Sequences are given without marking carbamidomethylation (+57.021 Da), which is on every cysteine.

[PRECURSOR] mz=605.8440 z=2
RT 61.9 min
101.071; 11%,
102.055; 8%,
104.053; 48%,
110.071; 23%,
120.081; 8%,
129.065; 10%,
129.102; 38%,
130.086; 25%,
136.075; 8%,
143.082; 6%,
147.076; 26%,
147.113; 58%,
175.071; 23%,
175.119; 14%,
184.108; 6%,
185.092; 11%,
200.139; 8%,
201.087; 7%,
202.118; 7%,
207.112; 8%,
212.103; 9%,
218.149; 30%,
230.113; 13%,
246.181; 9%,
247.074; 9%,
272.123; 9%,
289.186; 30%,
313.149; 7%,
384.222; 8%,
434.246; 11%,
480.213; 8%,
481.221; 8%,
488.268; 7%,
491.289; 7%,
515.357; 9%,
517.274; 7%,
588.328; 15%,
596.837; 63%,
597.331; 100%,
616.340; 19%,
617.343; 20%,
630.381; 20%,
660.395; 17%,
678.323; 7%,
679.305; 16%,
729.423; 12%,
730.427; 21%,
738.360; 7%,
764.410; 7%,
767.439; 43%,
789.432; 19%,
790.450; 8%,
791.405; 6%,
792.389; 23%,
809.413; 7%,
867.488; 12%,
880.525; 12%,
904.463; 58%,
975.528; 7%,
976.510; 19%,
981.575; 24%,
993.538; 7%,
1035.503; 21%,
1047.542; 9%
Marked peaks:
147.113 → y1 +K
218.149 → y2 +A
289.186 → y3 +A
515.357 → y5 +LI
630.381 → y6 +D
767.439 → y7 +H
384.222 → y7^2+
880.525 → y8 +L
981.575 → y9 +T
491.289 → y9^2+
230.113 → b2 +QT
809.413 → b7
993.538 → b9 +IA
129.102 → y1-H2O
130.086 → y1-NH3
200.139 → y2-H2O
212.103 → b2-H2O
313.149 → b3-H2O
678.323 → b6-H2O
679.305 → b6-NH3
791.405 → b7-H2O
792.389 → b7-NH3
975.528 → b9-H2O
976.510 → b9-NH3
488.268 → b9-H2O^2+
1047.542 → b10-NH3
101.071 → a1
202.118 → a2
596.837 → prec-H2O^2+
597.331 → prec-NH3^2+
143.082 → internal AA
110.071 → immonium H
Shortlist:
- QTTLHDLIAAK (prob. 0.99)
Molecular formula: C53H91N15O17 | Theoretical neutral mass: 1209.6717 Da | Mass error: +1.4 ppm | Measured neutral mass: 1209.673 Da

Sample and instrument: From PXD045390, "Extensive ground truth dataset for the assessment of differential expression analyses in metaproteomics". Protease for the digest: trypsin. Instrument: Orbitrap Exploris 480; fragmentation: HCD.